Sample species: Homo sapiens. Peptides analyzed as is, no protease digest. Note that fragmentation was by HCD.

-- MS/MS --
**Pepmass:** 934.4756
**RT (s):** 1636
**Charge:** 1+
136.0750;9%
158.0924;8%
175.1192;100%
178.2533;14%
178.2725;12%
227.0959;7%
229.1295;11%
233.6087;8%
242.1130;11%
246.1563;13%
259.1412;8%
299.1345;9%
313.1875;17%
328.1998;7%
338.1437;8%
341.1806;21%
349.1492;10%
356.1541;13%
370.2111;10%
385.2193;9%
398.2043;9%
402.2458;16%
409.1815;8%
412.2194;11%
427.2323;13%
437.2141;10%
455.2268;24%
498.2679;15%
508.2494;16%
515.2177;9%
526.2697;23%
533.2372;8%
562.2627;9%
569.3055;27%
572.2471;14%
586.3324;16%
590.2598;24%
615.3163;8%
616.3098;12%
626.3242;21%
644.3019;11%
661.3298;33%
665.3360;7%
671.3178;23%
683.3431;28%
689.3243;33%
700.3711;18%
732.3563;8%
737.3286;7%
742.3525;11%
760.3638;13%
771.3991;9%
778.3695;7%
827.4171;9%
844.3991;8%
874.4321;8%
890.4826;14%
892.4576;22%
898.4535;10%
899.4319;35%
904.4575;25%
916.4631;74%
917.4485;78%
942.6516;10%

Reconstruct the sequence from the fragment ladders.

Charge 1+ and m/z 934.4756 put the neutral mass of the precursor at 933.468 Da.

y series, reading in from the C-terminus, initial value water plus a proton (19.018):
y1 175.1192: +156.1014 = R
y2 246.1563: +71.0371 = A
y ion 402.2458: +156.0895 = a gap (could be R, or G + V, in either order)
y ion 586.3324: +184.0866 = a gap (could be P + S, in either order)
y ion 700.3711: +114.0387 = a mass that would fit N, or G + G
Interval from the last y ion to the full peptide (MH+): 234.10 = a gap (could be A + Y, or F + S, or H + P, in either order)

b ladder from the N-terminus, baseline proton = 1.007:
b ion 349.1492: +348.1419 = a gap that this step does not resolve
b ion 533.2372: +184.0880 = a gap (could be P + S, in either order)
b ion 590.2598: +57.0226 = G
b ion 689.3243: +99.0645 = V
b ion 760.3638: +71.0395 = A
Subtracting water and the last b ion from MH+: 156.10 = R

Together the steps give (234.10 Da)(114.0387 Da)(184.0880 Da)GVAR, with each open stretch written as its mass.

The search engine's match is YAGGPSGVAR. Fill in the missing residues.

234.10 = YA (calculated 234.100)
114.0387 = GG (calculated 114.043)
184.0880 = PS (calculated 184.085)
The whole peptide comes to 933.467 Da, against 933.468 measured.

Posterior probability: 0.99
Annotation: 175.1192 y1, 917.4485 p-NH3, 916.4631 p-H2O, 689.3243 b8, 661.3298 a8, 683.3431 y8-NH3, 569.3055 y6-NH3, 590.2598 b7, 671.3178 b8-H2O, 626.3242 y7-NH3, 341.1806 internal PSGV, 700.3711 y8, 586.3324 y6, 402.2458 y4, 572.2471 b7-H2O, 760.3638 b9, 246.1563 y2, 742.3525 b9-H2O, 242.1130 internal GPS, 412.2194 internal PSGVA, 349.1492 b4, 136.0750 immonium Y, 562.2627 a7, 515.2177 b6-H2O, 299.1345 internal GGPS, 533.2372 b6